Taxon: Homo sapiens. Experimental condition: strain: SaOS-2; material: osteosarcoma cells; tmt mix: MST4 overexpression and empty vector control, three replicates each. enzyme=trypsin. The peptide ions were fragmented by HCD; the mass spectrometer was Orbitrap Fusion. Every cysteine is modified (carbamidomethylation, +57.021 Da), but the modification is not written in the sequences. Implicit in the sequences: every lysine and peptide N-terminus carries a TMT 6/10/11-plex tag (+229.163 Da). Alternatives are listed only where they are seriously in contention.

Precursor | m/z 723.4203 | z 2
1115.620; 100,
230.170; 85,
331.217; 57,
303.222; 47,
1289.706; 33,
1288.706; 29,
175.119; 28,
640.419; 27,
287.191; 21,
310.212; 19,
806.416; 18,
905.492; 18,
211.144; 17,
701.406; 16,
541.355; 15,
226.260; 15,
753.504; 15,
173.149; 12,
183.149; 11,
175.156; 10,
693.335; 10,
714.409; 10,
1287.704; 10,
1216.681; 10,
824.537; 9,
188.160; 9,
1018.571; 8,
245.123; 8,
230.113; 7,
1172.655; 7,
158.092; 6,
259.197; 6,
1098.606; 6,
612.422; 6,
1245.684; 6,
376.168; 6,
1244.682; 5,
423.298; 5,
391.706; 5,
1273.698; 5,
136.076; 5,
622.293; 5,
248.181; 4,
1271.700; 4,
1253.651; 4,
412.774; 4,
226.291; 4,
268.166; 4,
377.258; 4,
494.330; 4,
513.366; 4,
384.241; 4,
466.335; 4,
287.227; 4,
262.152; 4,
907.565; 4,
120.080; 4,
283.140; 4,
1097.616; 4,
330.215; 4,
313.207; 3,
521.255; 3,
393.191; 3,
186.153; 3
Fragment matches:
ion	m/z
y_1-NH3	158.092
y_1	175.119
internal-PL-CO	183.149
internal-PL	211.144
internal-TQ	230.113
intact tag	230.170
y_2-NH3	245.123
y_2	262.152
a_1	303.222
internal-PLV	310.212
b_1	331.217
y_3-NH3	376.168
y_3	393.191
internal-PLVL	423.298
internal-PLVLA	494.330
a_3	513.366
y_4	521.255
b_3	541.355
y_5	622.293
b_4	640.419
y_6	693.335
p-H2O^2	714.409
b_5	753.504
y_7	806.416
b_6	824.537
y_8	905.492
b_7-H2O	907.565
y_9	1018.571
y_10-H2O	1097.616
y_10-NH3	1098.606
y_10	1115.620
b_10	1271.700
Leading candidate: TPLVLATQMSR [very strong]
Elemental formula: C60[13C]4H113N16[15N]O18S
Calculated monoisotopic mass: 1444.8275 Da
Protein match: Uveal autoantigen with coiled-coil domains and ankyrin repeats (UACA, Q9BZF9)